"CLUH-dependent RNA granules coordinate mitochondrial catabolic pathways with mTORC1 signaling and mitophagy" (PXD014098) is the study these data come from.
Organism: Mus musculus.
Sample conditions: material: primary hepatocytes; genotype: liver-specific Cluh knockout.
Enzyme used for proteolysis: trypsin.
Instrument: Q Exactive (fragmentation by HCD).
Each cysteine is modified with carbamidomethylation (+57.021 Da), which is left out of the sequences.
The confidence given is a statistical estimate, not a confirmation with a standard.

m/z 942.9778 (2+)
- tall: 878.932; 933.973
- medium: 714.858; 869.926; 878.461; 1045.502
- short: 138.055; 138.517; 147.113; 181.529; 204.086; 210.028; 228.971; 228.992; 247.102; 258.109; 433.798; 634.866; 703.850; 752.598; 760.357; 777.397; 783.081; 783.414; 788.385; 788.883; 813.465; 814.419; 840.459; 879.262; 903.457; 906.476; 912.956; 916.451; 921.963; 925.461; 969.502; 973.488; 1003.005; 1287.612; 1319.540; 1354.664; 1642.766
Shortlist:
#1 EQLARLEERSSEFYK (confidence 0.99)
Modified residues: none
Molecular formula: C82H129N23O28
Precursor mass error: +1.8 ppm
Share of listed intensity explained: 49%
Cleavages seen: 9 of 14
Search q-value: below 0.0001
Taxon: Mus musculus
Order not fixed by the main ion series: L3-R5, L6-E7, S10-E12
Annotation: 147.113 = y1; 258.109 = b2; 714.858 = b12^2; 760.357 = y6; 788.385 = b13^2; 788.883 = b13^2+i; 814.419 = y13^2; 840.459 = b7; 869.926 = b14^2; 878.461 = y14^2; 916.451 = y7; 933.973 = p-18^2; 969.502 = b8; 1045.502 = y8; 1287.612 = y10